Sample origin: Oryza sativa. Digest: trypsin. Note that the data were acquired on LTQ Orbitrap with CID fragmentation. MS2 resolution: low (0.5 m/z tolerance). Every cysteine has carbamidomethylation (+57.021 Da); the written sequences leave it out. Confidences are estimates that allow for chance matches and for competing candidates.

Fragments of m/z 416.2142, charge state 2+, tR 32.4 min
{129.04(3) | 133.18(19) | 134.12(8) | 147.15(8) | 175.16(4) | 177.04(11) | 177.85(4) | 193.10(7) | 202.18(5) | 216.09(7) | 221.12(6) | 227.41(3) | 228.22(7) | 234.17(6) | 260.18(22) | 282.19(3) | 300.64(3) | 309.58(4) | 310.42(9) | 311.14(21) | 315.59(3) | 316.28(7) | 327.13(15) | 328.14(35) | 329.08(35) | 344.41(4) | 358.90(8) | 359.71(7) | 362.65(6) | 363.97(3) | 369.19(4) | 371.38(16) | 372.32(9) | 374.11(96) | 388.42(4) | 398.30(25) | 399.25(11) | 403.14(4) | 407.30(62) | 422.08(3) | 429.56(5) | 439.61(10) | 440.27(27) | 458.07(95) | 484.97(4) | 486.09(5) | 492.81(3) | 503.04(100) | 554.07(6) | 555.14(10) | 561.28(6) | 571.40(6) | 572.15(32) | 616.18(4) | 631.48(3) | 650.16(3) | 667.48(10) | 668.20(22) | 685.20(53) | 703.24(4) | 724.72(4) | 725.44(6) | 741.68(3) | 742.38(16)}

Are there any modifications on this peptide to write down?
No modification to report.

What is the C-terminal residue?
Alanine (A)

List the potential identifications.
{"GASIENIGA": "99%"}

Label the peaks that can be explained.
147.15 y2+
216.09 b3+
260.18 y3+
311.14 b4-H2O+
329.08 b4+
374.11 y4+
407.30 prec-H2O++
440.27 b5-H2O+
458.07 b5+
486.09 y5-NH3+
503.04 y5+
554.07 b6-H2O+
555.14 b6-NH3+
572.15 b6+
616.18 y6+
668.20 b7-NH3+
685.20 b7+
703.24 y7+
742.38 b8+

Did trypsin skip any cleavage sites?
None.